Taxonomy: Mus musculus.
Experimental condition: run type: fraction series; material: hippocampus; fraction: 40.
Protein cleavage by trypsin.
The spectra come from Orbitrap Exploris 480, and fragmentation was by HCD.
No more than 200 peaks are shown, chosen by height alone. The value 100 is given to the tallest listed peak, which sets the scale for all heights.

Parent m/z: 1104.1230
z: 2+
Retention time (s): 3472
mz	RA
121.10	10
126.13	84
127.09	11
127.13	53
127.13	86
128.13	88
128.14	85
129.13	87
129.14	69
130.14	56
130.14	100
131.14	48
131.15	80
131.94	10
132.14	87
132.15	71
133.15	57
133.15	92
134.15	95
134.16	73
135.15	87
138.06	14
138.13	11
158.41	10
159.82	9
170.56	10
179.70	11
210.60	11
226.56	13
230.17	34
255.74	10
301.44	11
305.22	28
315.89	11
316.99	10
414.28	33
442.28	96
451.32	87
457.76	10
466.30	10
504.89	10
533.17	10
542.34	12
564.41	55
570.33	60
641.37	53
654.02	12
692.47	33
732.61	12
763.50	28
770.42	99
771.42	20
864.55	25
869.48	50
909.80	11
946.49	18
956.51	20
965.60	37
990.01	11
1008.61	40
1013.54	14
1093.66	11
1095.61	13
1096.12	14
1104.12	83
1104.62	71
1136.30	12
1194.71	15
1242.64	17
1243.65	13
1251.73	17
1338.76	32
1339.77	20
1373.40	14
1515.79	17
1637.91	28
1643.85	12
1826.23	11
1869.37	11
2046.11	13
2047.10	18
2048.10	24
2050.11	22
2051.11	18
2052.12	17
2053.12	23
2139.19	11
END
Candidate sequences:
  (tmtpro)-HQAEVSGTQTTAQLK(tmtpro): 99%
Modified residues: a TMTpro tag on the N-terminus and a TMTpro tag on K15
Precursor error: +5.1 ppm
Share of listed intensity explained: 82%
Bond coverage: 14 of 14
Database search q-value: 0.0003
Source protein: Neuronal cell adhesion molecule (Nrcam, Q810U4)
Protein positions: 690-704
Residues the ladder does not order: none
Peak assignments:
reporter ion: 126.13
reporter ion: 127.13
reporter ion: 127.13
reporter ion: 128.13
reporter ion: 128.14
reporter ion: 129.13
reporter ion: 129.14
reporter ion: 130.14
reporter ion: 130.14
reporter ion: 131.14
reporter ion: 131.15
reporter ion: 132.14
reporter ion: 132.15
reporter ion: 133.15
reporter ion: 133.15
reporter ion: 134.15
reporter ion: 134.16
reporter ion: 135.15
whole tag: 305.22
a(1)+: 414.28
b(1)+: 442.28
y(1)+: 451.32
a(2)+: 542.34
y(2)+: 564.41
b(2)+: 570.33
b(3)+: 641.37
y(3)+: 692.47
y(4)+: 763.50
b(4)+: 770.42
b(4)+ 13C: 771.42
y(5)+: 864.55
b(5)+: 869.48
b(6)+: 956.51
y(6)+: 965.60
b(7)+: 1013.54
y(7)+: 1093.66
prec-NH3++: 1095.61
prec-NH3++ 13C: 1096.12
prec++: 1104.12
prec++ 13C: 1104.62
y(8)+: 1194.71
b(9)+: 1242.64
b(9)+ 13C: 1243.65
y(9)+: 1251.73
y(10)+: 1338.76
y(10)+ 13C: 1339.77
b(12)+: 1515.79
y(13)+: 1637.91
b(13)+: 1643.85